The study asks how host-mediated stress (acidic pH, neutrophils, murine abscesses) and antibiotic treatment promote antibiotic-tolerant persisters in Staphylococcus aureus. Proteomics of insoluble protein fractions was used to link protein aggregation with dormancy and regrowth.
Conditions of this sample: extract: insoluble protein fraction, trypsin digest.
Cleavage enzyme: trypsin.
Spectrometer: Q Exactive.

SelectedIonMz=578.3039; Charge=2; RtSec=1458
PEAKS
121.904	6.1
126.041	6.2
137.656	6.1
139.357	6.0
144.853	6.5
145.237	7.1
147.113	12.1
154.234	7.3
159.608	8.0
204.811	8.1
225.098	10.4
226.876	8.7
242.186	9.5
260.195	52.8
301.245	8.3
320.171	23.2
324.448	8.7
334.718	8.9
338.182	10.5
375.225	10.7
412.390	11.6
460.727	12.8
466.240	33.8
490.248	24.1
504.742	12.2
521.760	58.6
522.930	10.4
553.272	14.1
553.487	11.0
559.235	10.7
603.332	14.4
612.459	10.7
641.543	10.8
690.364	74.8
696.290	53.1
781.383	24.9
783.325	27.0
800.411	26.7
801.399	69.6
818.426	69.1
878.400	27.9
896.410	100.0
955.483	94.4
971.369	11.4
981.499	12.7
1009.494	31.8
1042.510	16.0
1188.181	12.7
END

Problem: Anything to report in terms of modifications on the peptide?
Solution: No, none.

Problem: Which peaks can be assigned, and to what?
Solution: 147.113 [y1], 260.195 [y2], 375.225 [y3], 490.248 [y4], 603.332 [y5], 690.364 [y6], 818.426 [y7], 955.483 [y8], 1042.510 [y9], 521.760 [y9^2], 338.182 [b3], 466.240 [b4], 553.272 [b5], 781.383 [b7], 896.410 [b8], 1009.494 [b9], 242.186 [y2-18], 800.411 [y7-18], 801.399 [y7-17], 320.171 [b3-18], 878.400 [b8-18], 981.499 [a9], 225.098 [int SH]

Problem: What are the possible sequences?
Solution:
1) LSHQSIDDLK (prob. 99%)

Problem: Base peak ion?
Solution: mz=896.410; ion=b8; description=the first 8 residues (LSHQSIDD), charge 1+

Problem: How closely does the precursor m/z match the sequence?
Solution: The deviation from the calculated m/z of 578.3039 is +0.1 ppm.